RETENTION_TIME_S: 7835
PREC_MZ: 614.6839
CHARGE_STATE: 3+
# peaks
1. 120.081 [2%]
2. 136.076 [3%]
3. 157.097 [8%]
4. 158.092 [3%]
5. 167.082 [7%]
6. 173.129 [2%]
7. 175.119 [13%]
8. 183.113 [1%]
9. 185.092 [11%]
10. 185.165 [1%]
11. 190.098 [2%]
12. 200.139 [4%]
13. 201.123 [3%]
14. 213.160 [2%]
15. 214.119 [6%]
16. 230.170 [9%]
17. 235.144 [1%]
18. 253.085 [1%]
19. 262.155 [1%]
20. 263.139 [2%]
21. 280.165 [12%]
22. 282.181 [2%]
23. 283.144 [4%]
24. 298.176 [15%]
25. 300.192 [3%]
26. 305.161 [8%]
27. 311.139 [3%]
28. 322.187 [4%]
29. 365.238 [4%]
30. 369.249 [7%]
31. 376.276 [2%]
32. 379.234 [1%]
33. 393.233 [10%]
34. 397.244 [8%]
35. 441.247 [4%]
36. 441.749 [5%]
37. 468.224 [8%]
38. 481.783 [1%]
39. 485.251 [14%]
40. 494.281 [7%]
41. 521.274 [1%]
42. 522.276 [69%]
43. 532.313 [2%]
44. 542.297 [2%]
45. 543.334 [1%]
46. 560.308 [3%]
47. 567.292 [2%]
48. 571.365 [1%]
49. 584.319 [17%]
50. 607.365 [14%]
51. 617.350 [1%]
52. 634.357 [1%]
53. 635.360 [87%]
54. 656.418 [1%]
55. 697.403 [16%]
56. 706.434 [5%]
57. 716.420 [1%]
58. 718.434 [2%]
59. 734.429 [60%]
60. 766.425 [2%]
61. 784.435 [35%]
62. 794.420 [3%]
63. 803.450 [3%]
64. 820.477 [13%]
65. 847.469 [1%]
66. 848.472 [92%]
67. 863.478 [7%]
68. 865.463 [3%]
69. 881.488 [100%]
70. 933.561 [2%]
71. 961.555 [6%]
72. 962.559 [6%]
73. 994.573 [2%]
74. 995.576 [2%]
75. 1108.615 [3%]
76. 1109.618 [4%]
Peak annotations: Imm-F = 120.081; Imm-Y = 136.076; internal-PS-28 = 157.097; y1-17 = 158.092; internal-PS-18 = 167.082; internal-SL-28 = 173.129; y1 = 175.119; internal-SL-18 = 183.113; internal-PS = 185.092; internal-IV-28 = 185.165; internal-SL = 201.123; internal-IV = 213.160; internal-VN = 214.119; whole tag = 230.170; internal-VY-28 = 235.144; internal-VY = 263.139; internal-IPS-18 = 280.165; internal-SLV-18 = 282.181; internal-YF-28 = 283.144; internal-IPS = 298.176; internal-SLV = 300.192; y2-17 = 305.161; internal-YF = 311.139; y2 = 322.187; a1 = 365.238; b1 = 393.233; internal-PSLV = 397.244; y7(2+) = 441.247; y3-17 = 468.224; y3 = 485.251; a2 = 494.281; b2 = 522.276; internal-PSLVY = 560.308; y4-17 = 567.292; y4 = 584.319; a3 = 607.365; b3-18 = 617.350; b3 = 635.360; y5 = 697.403; a4 = 706.434; b4-18 = 716.420; b4 = 734.429; y6-18 = 766.425; y6 = 784.435; a5 = 820.477; b5 = 848.472; y7-18 = 863.478; y7 = 881.488; a6 = 933.561; b6 = 961.555; b6+i = 962.559; y8 = 994.573; y8+i = 995.576; y9 = 1108.615
Ranking:
1. [TMT6plex]-YEIVNIPSLVYFR [confident, 99%]
Mods: a TMT 6/10/11-plex tag on the N-terminus
Calculated mass: 1841.0290 Da
Precursor mass error: +0.5 ppm
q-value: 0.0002
Protein's organism: Drosophila melanogaster
Measured neutral mass: 1841.030 Da
Order taken from the database: none

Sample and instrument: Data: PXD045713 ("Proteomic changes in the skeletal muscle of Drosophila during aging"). The specimen is from Drosophila melanogaster. Sample conditions: run type: fraction series; strain: w1118; material: thorax (skeletal muscle), male; mixed conditions: age 1 week and 8 weeks; fraction: 11. Proteins were digested with trypsin. MS instrument: Orbitrap Fusion | fragmentation: HCD.